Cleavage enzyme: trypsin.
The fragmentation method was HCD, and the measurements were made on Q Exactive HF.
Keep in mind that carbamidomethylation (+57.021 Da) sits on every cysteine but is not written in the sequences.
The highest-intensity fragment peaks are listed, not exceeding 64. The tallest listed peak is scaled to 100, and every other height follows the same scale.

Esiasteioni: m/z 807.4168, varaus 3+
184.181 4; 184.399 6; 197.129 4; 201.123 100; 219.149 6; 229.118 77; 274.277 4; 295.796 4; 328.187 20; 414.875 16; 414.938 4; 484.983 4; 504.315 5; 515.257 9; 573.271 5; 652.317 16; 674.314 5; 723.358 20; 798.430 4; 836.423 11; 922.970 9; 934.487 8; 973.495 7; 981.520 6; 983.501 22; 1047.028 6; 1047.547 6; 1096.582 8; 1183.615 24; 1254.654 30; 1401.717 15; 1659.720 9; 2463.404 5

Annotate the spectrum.
515.257: y_5 | 652.317: y_6 +H | 723.358: y_7 +A | 836.423: y_8 +L | 983.501: y_9 +F | 1096.582: y_10 +L | 1183.615: y_11 +S | 1254.654: y_12 +A | 1401.717: y_13 +F | 922.970: y_18++ | 973.495: y_19++ +T | 1047.028: y_20++ +F | 229.118: b_2 +DL | 328.187: b_3 +V | 201.123: a_2

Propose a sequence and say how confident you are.
1. DLVFTGTGDLFASLFLAHSHGSK (99%)